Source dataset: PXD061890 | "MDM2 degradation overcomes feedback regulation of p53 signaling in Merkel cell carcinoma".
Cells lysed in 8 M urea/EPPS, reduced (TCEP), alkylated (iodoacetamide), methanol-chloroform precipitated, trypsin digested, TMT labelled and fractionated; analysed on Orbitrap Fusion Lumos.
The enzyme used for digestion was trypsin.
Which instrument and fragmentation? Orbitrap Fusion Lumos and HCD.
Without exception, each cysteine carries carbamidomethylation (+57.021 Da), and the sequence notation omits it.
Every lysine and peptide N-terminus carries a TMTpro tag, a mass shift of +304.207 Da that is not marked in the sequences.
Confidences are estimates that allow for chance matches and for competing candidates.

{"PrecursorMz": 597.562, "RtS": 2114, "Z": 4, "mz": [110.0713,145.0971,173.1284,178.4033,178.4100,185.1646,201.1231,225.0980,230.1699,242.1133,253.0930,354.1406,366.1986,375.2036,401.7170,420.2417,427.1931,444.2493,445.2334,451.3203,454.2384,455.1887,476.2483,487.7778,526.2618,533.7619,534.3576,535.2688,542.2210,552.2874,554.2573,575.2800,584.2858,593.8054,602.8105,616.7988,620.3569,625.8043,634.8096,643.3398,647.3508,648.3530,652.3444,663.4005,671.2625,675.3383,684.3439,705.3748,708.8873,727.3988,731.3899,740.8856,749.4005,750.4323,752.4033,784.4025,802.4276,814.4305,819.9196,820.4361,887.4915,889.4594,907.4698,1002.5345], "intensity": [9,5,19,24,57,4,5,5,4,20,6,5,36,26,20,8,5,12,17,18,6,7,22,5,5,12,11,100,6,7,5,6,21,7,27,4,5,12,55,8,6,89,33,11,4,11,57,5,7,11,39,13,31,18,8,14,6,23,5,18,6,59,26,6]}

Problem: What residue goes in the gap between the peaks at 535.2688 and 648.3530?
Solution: It works out to 113.0842, which fits leucine or isoleucine (L/I) (residue mass 113.0841).

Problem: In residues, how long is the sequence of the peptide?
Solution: It contains 16 residues.

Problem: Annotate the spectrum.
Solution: 110.07 is immonium H, 173.13 is SL-CO internal, 201.12 is SL internal, 225.10 is HS internal, 253.09 is DH internal, 354.14 is TDH internal, 420.24 is b_1, 444.25 is y_5-CH4SO(2+), 451.32 is y_1, 455.19 is TTDH internal, 476.25 is y_5(2+), 533.76 is y_6(2+), 534.36 is y_2-CH4SO, 535.27 is b_2, 552.29 is y_7-CH4SO(2+), 575.28 is y_7-H2O(2+), 584.29 is y_7(2+), 602.81 is y_8-CH4SO(2+), 620.36 is a_3, 625.80 is y_8-H2O(2+), 634.81 is y_8(2+), 648.35 is b_3, 652.34 is y_9-CH4SO(2+), 663.40 is y_3-CH4SO, 675.34 is y_9-H2O(2+), 684.34 is y_9(2+), 708.89 is y_10-CH4SO(2+), 727.40 is y_3, 731.39 is b_4-H2O, 740.89 is y_10(2+), 749.40 is b_4, 750.43 is y_4-CH4SO, 752.40 is y_11-CH4SO(2+), 784.40 is y_11(2+), 802.43 is b_5-H2O, 814.43 is y_4, 819.92 is y_12(2+), 820.44 is b_5, 887.49 is y_5-CH4SO, 889.46 is b_6-H2O, 907.47 is b_6, 1002.53 is b_7-H2O

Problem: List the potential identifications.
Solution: DDITASLVTTDHSEM[+15.9949]K
Chance of being right: 0.99

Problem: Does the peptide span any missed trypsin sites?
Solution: It has none.

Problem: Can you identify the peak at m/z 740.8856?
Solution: mz=740.8856; ion=y_10(2+); description=the last 10 residues (LVTTDHSEMK), charge 2+

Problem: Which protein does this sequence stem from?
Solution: Tyrosine-protein phosphatase non-receptor type 23 (PTPN23, Q9H3S7), residues 584 to 599.

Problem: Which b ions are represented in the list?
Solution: b1, b2, b3, b4, b5 and b6.